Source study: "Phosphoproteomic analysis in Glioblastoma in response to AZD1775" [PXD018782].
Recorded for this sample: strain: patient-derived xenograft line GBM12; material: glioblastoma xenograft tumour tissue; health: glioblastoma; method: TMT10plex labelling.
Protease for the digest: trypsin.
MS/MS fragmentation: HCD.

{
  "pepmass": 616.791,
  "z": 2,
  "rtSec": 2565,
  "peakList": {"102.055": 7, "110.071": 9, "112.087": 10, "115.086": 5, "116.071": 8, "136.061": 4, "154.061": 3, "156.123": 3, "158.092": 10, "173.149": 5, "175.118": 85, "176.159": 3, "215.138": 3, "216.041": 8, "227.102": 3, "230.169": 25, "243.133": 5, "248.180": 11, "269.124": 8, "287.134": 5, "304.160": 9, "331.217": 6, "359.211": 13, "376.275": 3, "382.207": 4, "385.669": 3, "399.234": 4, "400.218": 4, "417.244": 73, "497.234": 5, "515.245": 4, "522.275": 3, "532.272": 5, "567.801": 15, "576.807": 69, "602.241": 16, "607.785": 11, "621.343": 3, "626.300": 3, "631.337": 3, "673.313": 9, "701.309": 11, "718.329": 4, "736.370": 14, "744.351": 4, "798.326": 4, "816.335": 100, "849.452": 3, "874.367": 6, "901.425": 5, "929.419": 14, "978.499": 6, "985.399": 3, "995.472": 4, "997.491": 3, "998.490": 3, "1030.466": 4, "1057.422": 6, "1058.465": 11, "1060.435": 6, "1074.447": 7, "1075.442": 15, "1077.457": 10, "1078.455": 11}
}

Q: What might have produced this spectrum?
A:
1. [TMT6plex]-EY[Phospho]VDLER (0.99)

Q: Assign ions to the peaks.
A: 816.335 is b(4) | 175.118 is y(1) | 417.244 is y(3) | 230.169 is cleaved tag | 602.241 is b(2) | 567.801 is p-H3PO4 2+ | 929.419 is b(5) | 359.211 is b(1) | 701.309 is b(3) | 607.785 is p-H2O 2+ | 1058.465 is b(6) | 112.087 is imm R-NH3 | 158.092 is y(1)-NH3 | 304.160 is y(2) | 673.313 is a(3) | 216.041 is imm Y(ph) | 102.055 is imm E | 874.367 is y(6) | 331.217 is a(1) | 532.272 is y(4) | 287.134 is y(2)-NH3 | 243.133 is int. LE | 901.425 is a(5) | 1030.466 is a(6) | 798.326 is b(4)-H2O | 400.218 is y(3)-NH3 | 515.245 is y(4)-NH3 | 399.234 is y(3)-H2O | 215.138 is int. LE-CO | 631.337 is y(5)